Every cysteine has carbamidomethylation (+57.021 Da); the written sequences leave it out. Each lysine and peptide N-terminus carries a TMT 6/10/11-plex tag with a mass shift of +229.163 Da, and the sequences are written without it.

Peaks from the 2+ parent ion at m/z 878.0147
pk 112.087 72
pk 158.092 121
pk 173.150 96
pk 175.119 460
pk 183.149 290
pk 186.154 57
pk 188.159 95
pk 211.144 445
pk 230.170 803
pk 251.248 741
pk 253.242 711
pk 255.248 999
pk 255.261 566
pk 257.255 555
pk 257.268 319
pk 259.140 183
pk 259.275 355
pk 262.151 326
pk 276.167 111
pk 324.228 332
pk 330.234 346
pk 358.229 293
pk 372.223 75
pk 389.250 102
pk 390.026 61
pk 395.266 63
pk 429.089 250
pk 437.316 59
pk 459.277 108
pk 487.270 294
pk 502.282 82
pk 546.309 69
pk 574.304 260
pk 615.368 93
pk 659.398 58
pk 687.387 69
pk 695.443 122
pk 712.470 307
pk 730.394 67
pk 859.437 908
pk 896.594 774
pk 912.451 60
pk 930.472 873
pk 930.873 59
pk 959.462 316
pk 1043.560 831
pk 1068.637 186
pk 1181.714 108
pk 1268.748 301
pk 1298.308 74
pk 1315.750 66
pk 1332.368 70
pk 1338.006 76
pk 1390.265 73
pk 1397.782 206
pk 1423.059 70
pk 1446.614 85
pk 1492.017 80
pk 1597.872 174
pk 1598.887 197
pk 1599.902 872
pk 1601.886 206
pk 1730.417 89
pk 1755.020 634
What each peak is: 175.119 -> y1 | 276.167 -> y2 | 389.250 -> y3 | 712.470 -> y6 | 896.594 -> y8 | 1068.637 -> y10 | 1181.714 -> y11 | 1268.748 -> y12 | 358.229 -> b1 | 487.270 -> b2 | 574.304 -> b3 | 687.387 -> b4 | 859.437 -> b6 | 930.472 -> b7 | 1043.560 -> b8 | 158.092 -> y1-NH3 | 259.140 -> y2-NH3 | 372.223 -> y3-NH3 | 695.443 -> y6-NH3 | 912.451 -> b7-H2O | 330.234 -> a1 | 459.277 -> a2 | 546.309 -> a3 | 1755.020 -> parent | 183.149 -> internal LP-CO | 211.144 -> internal LP | 324.228 -> internal LPL | 395.266 -> internal ALPL | 112.087 -> imm. R-NH3 | 230.170 -> whole tag
Match: QESLGDALPLIITR (99%)
Modified residues: only the fixed ones
Theoretical neutral mass: 1754.0141 Da
Error: +0.4 ppm
Explained intensity: 54%
Cleavages seen: 10 of 13
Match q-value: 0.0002
Observed mass: 1754.015 Da
Order not shown by the fragments: G5-D6, P9-I11

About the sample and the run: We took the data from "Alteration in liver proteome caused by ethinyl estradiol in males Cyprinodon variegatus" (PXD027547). The sample originates from Cyprinodon variegatus. Sample details: run type: fraction series; material: liver; sex: male; TMT mix: 5 ethinyl estradiol 100 ng/L pools and 5 solvent control (DMSO) pools; time: 7 days exposure. Peptides were generated by digestion with trypsin. Analysis was carried out on LTQ Orbitrap Elite.